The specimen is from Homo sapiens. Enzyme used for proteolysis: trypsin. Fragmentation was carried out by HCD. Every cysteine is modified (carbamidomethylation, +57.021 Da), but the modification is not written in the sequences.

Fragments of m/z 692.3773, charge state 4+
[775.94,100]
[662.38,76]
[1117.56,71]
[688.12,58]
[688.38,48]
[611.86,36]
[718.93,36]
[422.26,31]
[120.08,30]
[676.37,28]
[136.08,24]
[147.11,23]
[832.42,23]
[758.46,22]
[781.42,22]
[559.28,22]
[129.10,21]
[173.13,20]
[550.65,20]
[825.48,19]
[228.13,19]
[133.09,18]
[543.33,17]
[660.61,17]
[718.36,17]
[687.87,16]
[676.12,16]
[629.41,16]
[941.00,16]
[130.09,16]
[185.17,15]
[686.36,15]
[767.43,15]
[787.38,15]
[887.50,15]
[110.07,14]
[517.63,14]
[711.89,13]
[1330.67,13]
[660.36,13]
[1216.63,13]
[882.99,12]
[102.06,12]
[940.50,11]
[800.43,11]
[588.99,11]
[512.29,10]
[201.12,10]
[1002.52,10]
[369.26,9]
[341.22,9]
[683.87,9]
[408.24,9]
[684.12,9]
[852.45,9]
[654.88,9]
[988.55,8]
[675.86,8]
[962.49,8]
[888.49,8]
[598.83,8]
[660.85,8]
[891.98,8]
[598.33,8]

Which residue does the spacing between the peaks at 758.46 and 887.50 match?
The two peaks differ by 129.04; this matches glutamate (E), residue mass 129.04.

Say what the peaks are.
147.11  y1
422.26  y7^2
543.33  y9^2
611.86  y10^2
408.24  y10^3
662.38  y11^2
775.94  y13^2
517.63  y13^3
825.48  y14^2
550.65  y14^3
882.99  y15^2
588.99  y15^3
940.50  y16^2
369.26  b3
629.41  b5
758.46  b6
887.50  b7
1002.52  b8
1117.56  b9
559.28  b9^2
1216.63  b10
1330.67  b11
962.49  b16^2
129.10  y1-H2O
130.09  y1-NH3
767.43  y13-NH3^2
832.42  b14-H2O^2
185.17  a2
687.87  precursor-H2O^4
688.12  precursor-NH3^4
228.13  internal NL
102.06  immonium E
110.07  immonium H
120.08  immonium F
688.38  precursor-NH3^4 M+1
941.00  y16^2 M+1

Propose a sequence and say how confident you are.
- VLRLFEEN(deam)DVNLTHIESRPSRLK	very strong, 99%